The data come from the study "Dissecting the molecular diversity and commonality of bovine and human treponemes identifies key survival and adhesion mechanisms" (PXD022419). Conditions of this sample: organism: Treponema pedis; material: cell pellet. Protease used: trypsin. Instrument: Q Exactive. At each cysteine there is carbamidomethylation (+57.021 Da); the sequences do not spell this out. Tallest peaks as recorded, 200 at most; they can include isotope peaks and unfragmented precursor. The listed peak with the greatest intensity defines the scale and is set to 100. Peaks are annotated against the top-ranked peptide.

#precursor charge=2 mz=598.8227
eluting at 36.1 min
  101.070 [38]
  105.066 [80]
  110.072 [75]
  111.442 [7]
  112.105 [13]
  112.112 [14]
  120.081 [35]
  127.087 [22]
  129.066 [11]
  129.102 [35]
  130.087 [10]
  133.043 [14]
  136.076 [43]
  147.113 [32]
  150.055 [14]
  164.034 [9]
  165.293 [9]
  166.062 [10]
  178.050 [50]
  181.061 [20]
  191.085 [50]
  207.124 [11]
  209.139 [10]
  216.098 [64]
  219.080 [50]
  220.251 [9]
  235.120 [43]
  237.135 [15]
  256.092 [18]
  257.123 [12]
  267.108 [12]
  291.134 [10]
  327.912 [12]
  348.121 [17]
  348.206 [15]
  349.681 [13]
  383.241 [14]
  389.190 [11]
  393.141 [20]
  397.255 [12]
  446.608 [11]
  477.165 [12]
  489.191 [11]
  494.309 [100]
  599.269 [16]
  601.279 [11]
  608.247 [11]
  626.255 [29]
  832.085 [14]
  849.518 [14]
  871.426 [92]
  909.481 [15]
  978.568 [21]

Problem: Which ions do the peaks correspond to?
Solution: [(147.113, "y1"), (397.255, "y3"), (494.309, "y4"), (849.518, "y7"), (978.568, "y8"), (219.080, "b2"), (348.121, "b3"), (477.165, "b4"), (129.102, "y1-H2O"), (130.087, "y1-NH3"), (191.085, "a2"), (110.072, "immonium H")]

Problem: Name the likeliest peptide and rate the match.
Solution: M(ox)AEEIIPHLK
Assignment confidence: very high
Alternative assignments: none close

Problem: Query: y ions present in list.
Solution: y1, y3, y4, y7 and y8.

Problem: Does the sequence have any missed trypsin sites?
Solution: The peptide contains none.